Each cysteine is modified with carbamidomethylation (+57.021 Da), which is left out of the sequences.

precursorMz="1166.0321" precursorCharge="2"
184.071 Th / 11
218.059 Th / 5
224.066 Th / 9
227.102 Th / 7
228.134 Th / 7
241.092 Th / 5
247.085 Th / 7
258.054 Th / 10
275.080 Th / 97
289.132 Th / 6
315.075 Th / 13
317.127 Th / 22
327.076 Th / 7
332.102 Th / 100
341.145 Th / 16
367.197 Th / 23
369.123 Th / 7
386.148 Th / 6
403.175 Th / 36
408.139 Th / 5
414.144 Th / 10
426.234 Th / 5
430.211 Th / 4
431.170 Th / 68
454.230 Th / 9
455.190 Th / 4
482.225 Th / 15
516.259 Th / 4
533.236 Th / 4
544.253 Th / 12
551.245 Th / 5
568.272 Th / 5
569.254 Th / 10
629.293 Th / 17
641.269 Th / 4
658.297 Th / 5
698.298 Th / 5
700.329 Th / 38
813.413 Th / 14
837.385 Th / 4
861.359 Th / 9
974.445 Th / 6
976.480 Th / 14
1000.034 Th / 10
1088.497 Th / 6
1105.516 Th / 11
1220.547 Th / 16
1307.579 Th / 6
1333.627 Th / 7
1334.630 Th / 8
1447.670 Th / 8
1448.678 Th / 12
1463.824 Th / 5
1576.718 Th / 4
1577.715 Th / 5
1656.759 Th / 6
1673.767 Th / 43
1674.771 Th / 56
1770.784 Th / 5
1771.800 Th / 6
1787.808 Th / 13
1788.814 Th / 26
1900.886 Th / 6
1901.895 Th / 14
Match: NCGVINPENIDEYIAFDGYK - 0.99
Calculated mass: 2330.0525 Da
Share of listed intensity explained: 87%
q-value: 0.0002
Measured neutral mass: 2330.050 Da
Order not fixed by the main ion series: N1-C2, G18-K20
Fragment annotation:
- internal CG, 218.059
- internal PE, 227.102
- internal IN, 228.134
- a2, 247.085
- b2-17, 258.054
- b2, 275.080
- b3-17, 315.075
- internal CGV, 317.127
- b3, 332.102
- internal NPE, 341.145
- y3, 367.197
- a4, 403.175
- internal DEY, 408.139
- b4-17, 414.144
- internal CGVI, 430.211
- b4, 431.170
- internal INPE, 454.230
- internal NPEN, 455.190
- y4, 482.225
- a5, 516.259
- b5, 544.253
- internal PENID, 569.254
- y5, 629.293
- b6-17, 641.269
- b6, 658.297
- internal PENIDE, 698.298
- y6, 700.329
- y7, 813.413
- y14(2+), 837.385
- y8, 976.480
- y9-17, 1088.497
- y9, 1105.516
- y10, 1220.547
- y11, 1333.627
- y11 iso1, 1334.630
- y12, 1447.670
- y12 iso1, 1448.678
- y13, 1576.718
- y13 iso1, 1577.715
- y14, 1673.767
- y14 iso1, 1674.771
- y15-17, 1770.784
- y15-17 iso1, 1771.800
- y15, 1787.808
- y15 iso1, 1788.814
- y16, 1900.886

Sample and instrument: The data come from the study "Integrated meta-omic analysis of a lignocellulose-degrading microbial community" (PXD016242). Sample conditions: organism: SEM1b microbial consortium (Ruminiclostridium thermocellum, Coprothermobacter proteolyticus, Methanothermobacter thermautotrophicus and others); material: cells from culture; medium: spruce cellulose medium; time: 13 h. The digest was prepared with trypsin. The instrument was Q Exactive, and the fragmentation method was HCD.